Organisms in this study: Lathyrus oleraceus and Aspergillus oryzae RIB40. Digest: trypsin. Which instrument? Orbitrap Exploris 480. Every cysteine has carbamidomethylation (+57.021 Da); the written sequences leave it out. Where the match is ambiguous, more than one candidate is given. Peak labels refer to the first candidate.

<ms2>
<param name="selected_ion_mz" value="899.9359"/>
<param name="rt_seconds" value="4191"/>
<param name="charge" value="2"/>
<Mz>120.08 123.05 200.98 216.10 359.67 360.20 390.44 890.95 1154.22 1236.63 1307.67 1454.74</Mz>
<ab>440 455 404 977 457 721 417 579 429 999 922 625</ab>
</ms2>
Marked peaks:
360.20 → y_4
1236.63 → y_12
1307.67 → y_13
1454.74 → y_14
216.10 → b_2
120.08 → immonium F
Possible identities:
* NTEFASDDSVFLLGAGR, 90%
Elemental formula: C78H119N21O28
Calculated monoisotopic mass: 1797.8533 Da
Precursor error: +2.2 ppm
Matched intensity: 63%
Bond coverage: 5 of 16
From protein: Neutral ceramidase (AO090001000449, Q2UN98)
Protein positions: 46-62
Organism: Aspergillus oryzae
Observed mass: 1797.857 Da